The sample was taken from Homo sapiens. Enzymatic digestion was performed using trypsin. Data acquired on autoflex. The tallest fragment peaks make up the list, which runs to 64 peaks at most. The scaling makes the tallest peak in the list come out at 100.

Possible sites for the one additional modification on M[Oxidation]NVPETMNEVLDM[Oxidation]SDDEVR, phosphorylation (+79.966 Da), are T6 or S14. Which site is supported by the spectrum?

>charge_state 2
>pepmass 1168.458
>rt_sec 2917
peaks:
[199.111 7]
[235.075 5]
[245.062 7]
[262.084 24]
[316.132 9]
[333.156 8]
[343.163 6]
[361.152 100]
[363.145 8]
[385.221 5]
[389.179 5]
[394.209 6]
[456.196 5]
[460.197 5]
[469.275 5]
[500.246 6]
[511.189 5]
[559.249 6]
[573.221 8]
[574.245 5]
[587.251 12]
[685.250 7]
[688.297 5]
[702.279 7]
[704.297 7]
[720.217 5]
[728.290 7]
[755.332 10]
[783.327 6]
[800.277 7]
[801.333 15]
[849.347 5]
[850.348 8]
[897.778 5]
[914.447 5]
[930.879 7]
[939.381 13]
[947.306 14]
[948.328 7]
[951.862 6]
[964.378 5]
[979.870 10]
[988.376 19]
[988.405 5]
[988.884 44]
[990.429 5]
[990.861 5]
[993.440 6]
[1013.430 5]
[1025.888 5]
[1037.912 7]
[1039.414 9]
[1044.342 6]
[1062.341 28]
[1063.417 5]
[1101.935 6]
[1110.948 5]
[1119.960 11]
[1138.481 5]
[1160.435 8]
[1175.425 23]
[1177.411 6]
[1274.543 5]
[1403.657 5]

S14 bears the modification, and the peptide is M[Oxidation]NVPETMNEVLDM[Oxidation]S[Phospho]DDEVR. S14, not T6, is consistent with y(7) at 947.306, y(8) at 1062.341 and y(9) at 1175.425.

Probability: 0.99
Peak annotations:
b(2)-NH3 245.062
b(2) 262.084
a(3) 333.156
b(3) 361.152
y(3)-H2O 385.221
b(4)-CH4SO 394.209
y(4)-H2O 500.246
a(5) 559.249
b(5) 587.251
b(6) 688.297
y(11)^2+ 702.279
b(7)-CH4SO 755.332
y(6) 800.277
b(7)-H2O 801.333
y(7)-H3PO4 849.347
y(16)-H3PO4^2+ 939.381
y(7) 947.306
y(8)-H3PO4 964.378
y(16)-NH3^2+ 979.870
y(16)^2+ 988.376
y(16)^2+ 13C 988.884
y(17)^2+ 1037.912
y(8)-H2O 1044.342
y(8) 1062.341
y(9) 1175.425